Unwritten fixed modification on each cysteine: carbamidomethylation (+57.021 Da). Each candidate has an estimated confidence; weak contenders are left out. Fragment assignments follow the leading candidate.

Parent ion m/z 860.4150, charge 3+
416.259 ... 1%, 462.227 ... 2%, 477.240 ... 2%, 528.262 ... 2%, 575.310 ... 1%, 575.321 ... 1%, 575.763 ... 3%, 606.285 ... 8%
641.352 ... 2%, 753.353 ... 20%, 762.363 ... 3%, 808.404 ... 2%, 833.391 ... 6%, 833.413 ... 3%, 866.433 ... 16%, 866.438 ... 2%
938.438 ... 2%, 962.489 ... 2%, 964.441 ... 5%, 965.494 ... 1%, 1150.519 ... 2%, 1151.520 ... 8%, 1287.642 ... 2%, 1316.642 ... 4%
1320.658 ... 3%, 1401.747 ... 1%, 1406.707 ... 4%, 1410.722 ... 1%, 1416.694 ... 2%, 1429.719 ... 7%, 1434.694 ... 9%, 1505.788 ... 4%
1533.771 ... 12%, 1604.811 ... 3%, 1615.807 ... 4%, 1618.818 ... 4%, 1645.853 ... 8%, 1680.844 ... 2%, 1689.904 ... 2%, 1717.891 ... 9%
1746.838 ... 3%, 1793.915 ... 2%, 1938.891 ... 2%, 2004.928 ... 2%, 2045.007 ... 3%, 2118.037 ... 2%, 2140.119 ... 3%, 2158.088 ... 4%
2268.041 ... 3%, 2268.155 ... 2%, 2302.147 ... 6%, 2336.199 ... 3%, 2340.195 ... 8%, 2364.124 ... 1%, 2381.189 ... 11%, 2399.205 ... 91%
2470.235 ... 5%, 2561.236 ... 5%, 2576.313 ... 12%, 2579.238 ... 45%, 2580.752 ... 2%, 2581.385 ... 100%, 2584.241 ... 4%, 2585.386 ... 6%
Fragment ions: 462.23 = y4, 575.31 = y5, 833.39 = y7, 964.44 = y8, 1150.52 = y9, 575.76 = y9(2+), 762.36 = y12(2+), 1938.89 = y16, 2268.04 = y19, 528.26 = b5, 641.35 = b6, 1316.64 = b12, 1429.72 = b13, 1615.81 = b14, 808.40 = b14(2+), 1746.84 = b15, 938.44 = b16(2+), 2004.93 = b17, 2118.04 = b18, 753.35 = y12-H2O(2+), 2364.12 = y20-NH3, 2579.24 = p
Potential peptides: {"TPLSELGKDDPYLWMEEIEGTR": "firm"}
Modifications: none
Formula: C114H175N27O39S
Calculated monoisotopic mass: 2578.2261 Da
Mass error: -1.1 ppm
Matched intensity: 25%
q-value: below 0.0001
Source protein: Serine protease, peptidase family S9A (CCNA_03802, A0A0H3CD87)
Organism: Caulobacter vibrioides

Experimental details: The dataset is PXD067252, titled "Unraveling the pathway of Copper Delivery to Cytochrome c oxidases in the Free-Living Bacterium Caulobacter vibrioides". organism=Caulobacter vibrioides NA1000. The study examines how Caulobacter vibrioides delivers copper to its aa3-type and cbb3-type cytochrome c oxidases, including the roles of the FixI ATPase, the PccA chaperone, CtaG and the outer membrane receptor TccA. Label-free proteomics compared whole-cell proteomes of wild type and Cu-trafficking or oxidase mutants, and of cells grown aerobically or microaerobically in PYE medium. Cleaved with trypsin. The instrument used was timsTOF Pro.